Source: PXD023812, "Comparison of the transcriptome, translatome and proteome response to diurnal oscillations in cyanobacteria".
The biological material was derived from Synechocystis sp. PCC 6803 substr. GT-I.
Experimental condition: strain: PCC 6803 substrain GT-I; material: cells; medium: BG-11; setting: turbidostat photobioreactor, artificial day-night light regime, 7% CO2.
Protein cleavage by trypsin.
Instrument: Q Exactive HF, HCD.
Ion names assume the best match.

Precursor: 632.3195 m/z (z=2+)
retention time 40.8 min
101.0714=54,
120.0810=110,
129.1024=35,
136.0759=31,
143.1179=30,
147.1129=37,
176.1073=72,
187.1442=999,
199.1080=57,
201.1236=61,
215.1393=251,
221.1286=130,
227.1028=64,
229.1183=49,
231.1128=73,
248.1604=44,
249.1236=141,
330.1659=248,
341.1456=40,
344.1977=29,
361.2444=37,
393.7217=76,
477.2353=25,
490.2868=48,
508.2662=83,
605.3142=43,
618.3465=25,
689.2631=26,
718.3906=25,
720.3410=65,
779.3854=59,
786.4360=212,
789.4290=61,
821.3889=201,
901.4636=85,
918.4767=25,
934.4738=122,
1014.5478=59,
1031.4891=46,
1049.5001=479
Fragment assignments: 147.1129 is y1, 248.1604 is y2, 361.2444 is y3, 490.2868 is y4, 605.3142 is y5, 720.3410 is y6, 821.3889 is y7, 934.4738 is y8, 1049.5001 is y9, 215.1393 is b2, 330.1659 is b3, 129.1024 is y1-H2O, 1031.4891 is y9-H2O, 187.1442 is a2, 201.1236 is internal LD-CO, 229.1183 is internal LD
Peptide candidates:
* TLDLTDDELTK, 0.99
Calculated monoisotopic mass: 1262.6242 Da | Precursor mass error: +0.2 ppm | Share of listed intensity explained: 63% | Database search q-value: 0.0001 | Taxon: Synechocystis sp. | Neutral mass: 1262.624 Da | Residues whose order the peaks leave open: T1-L2